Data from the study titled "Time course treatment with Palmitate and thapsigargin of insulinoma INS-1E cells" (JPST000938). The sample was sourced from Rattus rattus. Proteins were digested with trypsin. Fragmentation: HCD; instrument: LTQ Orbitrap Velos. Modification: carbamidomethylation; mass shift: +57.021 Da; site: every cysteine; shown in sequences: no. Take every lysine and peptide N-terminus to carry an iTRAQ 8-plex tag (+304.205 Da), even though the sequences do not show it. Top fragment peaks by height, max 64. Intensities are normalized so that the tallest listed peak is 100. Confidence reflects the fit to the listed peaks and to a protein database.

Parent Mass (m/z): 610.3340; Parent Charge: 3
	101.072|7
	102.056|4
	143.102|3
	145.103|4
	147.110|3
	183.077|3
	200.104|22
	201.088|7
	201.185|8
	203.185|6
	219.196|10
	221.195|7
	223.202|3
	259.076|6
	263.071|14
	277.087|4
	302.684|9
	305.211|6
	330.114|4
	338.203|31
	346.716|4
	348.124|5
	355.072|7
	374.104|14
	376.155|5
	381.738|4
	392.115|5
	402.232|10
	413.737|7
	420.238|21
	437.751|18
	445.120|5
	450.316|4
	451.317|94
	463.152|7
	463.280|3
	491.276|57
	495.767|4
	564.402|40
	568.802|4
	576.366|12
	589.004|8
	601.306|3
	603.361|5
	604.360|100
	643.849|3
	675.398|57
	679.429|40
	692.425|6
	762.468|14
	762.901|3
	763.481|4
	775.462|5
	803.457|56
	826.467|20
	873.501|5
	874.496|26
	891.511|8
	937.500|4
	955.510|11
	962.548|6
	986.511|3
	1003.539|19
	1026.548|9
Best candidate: DAIAQAEM[Oxidation]DLK (confidence 99%)
Elemental formula: C64[13C]14H133N19[15N]2O26S | Calculated monoisotopic mass: 1827.9862 Da | Error: -3.3 ppm | Bond coverage: 10 of 10 | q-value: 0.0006 | Protein: Calcium uniporter protein (Mcu, A6K3V1)
Peaks accounted for: {"101.072": "Imm-Q", "102.056": "Imm-E", "183.077": "internal AE-18", "200.104": "internal AQ", "201.088": "internal AE", "259.076": "internal EM[Oxidation]-18", "263.071": "internal M[Oxidation]D", "277.087": "internal EM[Oxidation]", "305.211": "tag ion", "330.114": "internal AEM[Oxidation]-18", "348.124": "internal AEM[Oxidation]", "374.104": "internal EM[Oxidation]D-18", "376.155": "internal M[Oxidation]DL", "381.738": "y4-64^2", "392.115": "internal EM[Oxidation]D", "413.737": "y4^2", "420.238": "b1", "451.317": "y1", "463.152": "internal AEM[Oxidation]D", "463.280": "a2", "491.276": "b2", "564.402": "y2", "568.802": "y7-18^2", "576.366": "a3", "589.004": "precursor-64^3", "604.360": "b3", "675.398": "b4", "679.429": "y3", "762.468": "y4-64", "763.481": "y4-64 isotope", "775.462": "a5", "803.457": "b5", "826.467": "y4", "874.496": "b6", "891.511": "y5-64", "937.500": "y5-18", "955.510": "y5", "962.548": "y6-64", "986.511": "b7-17", "1003.539": "b7", "1026.548": "y6"}